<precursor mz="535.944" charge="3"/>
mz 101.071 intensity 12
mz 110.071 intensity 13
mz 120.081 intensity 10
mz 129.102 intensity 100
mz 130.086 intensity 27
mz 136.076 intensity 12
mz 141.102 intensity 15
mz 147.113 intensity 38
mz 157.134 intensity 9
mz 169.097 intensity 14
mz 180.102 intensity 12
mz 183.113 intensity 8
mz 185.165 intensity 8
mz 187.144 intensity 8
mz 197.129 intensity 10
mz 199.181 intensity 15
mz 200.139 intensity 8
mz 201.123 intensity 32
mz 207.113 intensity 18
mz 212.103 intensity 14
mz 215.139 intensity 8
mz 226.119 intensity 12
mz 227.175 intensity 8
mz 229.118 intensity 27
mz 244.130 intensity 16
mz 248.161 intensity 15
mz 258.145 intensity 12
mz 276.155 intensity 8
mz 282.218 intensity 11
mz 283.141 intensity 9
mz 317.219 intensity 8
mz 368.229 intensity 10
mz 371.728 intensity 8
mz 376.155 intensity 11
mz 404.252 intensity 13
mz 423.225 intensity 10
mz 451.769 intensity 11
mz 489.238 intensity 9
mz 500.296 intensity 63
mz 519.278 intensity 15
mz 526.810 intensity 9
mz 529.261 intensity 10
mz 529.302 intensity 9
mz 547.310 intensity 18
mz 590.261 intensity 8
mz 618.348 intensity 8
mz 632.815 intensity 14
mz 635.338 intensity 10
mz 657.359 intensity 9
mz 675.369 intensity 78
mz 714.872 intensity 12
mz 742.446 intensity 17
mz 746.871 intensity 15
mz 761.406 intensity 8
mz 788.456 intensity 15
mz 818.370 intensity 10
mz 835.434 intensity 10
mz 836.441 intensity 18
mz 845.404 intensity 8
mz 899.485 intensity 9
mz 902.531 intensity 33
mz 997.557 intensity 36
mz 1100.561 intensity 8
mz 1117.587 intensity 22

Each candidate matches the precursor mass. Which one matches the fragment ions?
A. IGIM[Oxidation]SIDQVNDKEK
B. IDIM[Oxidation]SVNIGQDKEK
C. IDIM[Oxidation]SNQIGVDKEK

C fits best.

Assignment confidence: very high, 99%
Fragment assignments: 147.113 = y1, 276.155 = y2, 404.252 = y3, 519.278 = y4, 618.348 = y5, 675.369 = y6, 788.456 = y7, 1117.587 = y10, 632.815 = y11²⁺, 746.871 = y13²⁺, 229.118 = b2, 489.238 = b4, 818.370 = b7, 129.102 = y1-H2O, 130.086 = y1-NH3, 258.145 = y2-H2O, 657.359 = y6-H2O, 899.485 = y8-NH3, 1100.561 = y10-NH3, 714.872 = y13-CH4SO²⁺, 201.123 = a2, 376.155 = int. DIM[Oxidation], 101.071 = immonium Q